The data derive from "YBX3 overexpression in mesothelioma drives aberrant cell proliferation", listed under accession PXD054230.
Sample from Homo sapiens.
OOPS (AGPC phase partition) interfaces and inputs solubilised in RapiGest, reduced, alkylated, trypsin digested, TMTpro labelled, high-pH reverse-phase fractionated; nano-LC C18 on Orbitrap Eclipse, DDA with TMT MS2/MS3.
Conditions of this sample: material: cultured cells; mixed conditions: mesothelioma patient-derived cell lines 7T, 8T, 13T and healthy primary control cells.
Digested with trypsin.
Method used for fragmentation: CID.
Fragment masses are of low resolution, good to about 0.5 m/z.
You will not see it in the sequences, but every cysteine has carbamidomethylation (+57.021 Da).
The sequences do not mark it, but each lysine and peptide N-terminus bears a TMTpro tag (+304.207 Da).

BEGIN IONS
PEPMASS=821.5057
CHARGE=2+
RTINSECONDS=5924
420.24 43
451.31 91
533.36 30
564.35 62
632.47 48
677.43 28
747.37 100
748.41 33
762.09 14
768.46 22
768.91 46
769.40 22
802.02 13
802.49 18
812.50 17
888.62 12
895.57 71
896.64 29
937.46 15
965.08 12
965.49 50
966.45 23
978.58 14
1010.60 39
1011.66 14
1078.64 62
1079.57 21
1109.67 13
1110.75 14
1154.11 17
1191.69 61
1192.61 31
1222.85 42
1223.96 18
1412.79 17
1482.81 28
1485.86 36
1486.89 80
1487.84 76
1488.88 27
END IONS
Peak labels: 420.24 [b1], 451.31 [y1], 533.36 [b2], 564.35 [y2], 632.47 [b3], 677.43 [y3], 747.37 [b4], 748.41 [b4 isotope], 812.50 [parent-H2O++], 895.57 [y5], 896.64 [y5 isotope], 965.49 [b6], 966.45 [b6 isotope], 1010.60 [y6], 1011.66 [y6 isotope], 1078.64 [b7], 1079.57 [b7 isotope], 1109.67 [y7], 1191.69 [b8], 1192.61 [b8 isotope], 1222.85 [y8], 1223.96 [y8 isotope]
Possible sequences:
1. DLVDAFLLK, firm
Molecular formula: C65[13C]14H130N12[15N]4O20 | Calculated monoisotopic mass: 1640.9998 Da | Precursor error: -1.8 ppm | Share of listed intensity explained: 66% | Cleavages seen: 7 of 8 | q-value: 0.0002 | Protein's organism: Homo sapiens | Measured neutral mass: 1640.997 Da | Order not shown by the fragments: A5-F6